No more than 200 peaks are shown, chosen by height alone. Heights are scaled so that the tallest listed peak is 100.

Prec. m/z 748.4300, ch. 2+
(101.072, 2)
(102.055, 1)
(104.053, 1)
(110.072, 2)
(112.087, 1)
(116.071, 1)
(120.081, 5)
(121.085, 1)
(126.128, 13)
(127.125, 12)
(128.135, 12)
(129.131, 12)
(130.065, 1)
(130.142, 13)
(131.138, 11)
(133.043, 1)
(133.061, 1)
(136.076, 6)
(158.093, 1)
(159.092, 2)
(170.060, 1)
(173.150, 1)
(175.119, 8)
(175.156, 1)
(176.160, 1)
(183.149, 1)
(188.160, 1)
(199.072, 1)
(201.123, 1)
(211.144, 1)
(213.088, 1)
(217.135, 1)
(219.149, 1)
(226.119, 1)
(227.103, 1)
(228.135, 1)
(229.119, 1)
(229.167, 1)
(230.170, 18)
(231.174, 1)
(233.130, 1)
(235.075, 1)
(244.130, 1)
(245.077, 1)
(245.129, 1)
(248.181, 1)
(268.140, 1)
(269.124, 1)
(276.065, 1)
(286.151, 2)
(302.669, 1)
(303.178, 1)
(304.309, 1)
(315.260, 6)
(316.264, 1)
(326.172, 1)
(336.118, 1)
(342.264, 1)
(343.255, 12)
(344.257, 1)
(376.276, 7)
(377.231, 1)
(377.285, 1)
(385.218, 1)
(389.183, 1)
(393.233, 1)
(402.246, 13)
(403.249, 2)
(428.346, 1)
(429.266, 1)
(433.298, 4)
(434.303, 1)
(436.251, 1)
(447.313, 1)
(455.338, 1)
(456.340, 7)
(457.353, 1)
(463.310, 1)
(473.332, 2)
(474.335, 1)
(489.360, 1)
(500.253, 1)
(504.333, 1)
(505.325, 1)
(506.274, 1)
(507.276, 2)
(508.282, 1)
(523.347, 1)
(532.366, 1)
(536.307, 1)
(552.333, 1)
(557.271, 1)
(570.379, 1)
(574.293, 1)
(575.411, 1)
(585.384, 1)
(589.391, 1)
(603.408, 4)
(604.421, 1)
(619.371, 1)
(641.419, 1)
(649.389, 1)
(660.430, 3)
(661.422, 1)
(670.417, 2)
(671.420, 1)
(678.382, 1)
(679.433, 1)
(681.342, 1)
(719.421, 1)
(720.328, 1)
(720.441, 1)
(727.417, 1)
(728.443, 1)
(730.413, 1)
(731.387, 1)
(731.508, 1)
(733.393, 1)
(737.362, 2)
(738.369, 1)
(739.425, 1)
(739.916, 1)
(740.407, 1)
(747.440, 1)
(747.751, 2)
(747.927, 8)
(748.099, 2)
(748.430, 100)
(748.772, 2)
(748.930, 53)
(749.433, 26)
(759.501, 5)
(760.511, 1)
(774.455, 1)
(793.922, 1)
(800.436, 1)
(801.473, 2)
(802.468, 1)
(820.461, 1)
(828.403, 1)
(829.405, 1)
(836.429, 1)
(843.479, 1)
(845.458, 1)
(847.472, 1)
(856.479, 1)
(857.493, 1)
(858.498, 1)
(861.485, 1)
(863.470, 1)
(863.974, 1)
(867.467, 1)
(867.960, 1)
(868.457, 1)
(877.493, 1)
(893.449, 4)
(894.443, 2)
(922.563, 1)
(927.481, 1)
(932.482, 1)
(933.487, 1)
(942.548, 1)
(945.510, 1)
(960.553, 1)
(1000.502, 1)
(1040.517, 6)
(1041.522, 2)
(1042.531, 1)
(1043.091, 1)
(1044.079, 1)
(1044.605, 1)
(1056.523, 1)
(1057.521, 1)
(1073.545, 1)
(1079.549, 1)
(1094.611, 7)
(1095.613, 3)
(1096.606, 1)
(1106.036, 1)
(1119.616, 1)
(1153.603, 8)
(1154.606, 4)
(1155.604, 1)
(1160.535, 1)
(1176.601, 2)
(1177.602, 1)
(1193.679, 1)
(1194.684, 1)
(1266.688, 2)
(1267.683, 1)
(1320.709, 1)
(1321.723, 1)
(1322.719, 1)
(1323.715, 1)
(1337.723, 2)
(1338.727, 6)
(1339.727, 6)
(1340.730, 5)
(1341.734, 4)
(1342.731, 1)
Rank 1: [TMT6plex]-ILFGVYGDVQR, probability 0.99
Chemical formula: C67[13C]4H111N16[15N]O18 | Precursor mass error: +3.8 ppm | Matched intensity: 73% | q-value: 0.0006 | Protein: Polypyrimidine tract-binding protein 1 (Ptbp1, Q00438) | Protein positions: 381-391 | Species: Rattus norvegicus | Observed mass: 1494.845 Da | Specificity: one end was not made by the enzyme
Ion assignments:
101.072 → immonium Q
112.087 → immonium R-NH3
120.081 → immonium F
121.085 → immonium F isotope
126.128 → reporter
127.125 → reporter
128.135 → reporter
129.131 → reporter
130.142 → reporter
131.138 → reporter
136.076 → immonium Y
158.093 → y1-NH3
175.119 → y1
228.135 → internal VQ
230.170 → whole tag
231.174 → whole tag isotope
286.151 → y2-NH3
303.178 → y2
315.260 → a1
316.264 → a1 isotope
336.118 → internal YGD
343.255 → b1
344.257 → b1 isotope
385.218 → y3-NH3
402.246 → y3
403.249 → y3 isotope
428.346 → a2
456.340 → b2
557.271 → y5-NH3
574.293 → y5
575.411 → a3
603.408 → b3
660.430 → b4
720.328 → y6-NH3
731.508 → a5
737.362 → y6
738.369 → y6 isotope
739.425 → precursor-H2O(2+)
739.916 → precursor-NH3(2+)
748.430 → precursor(2+)
748.930 → precursor(2+) isotope
749.433 → precursor(2+) 2nd isotope
759.501 → b5
760.511 → b5 isotope
836.429 → y7
893.449 → y8
922.563 → b6
1040.517 → y9
1041.522 → y9 isotope
1042.531 → y9 2nd isotope
1094.611 → b8
1095.613 → b8 isotope
1153.603 → y10
1154.606 → y10 isotope
1155.604 → y10 2nd isotope
1193.679 → b9
1194.684 → b9 isotope

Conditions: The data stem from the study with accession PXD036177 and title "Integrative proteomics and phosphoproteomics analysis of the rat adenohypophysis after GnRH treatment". Taxonomy: Rattus norvegicus. The sample: material: adenohypophysis; multiplexed conditions: negative control and GnRH (gonadorelin) treated. The digestion used trypsin. Acquisition details: instrument Q Exactive HF, fragmentation HCD.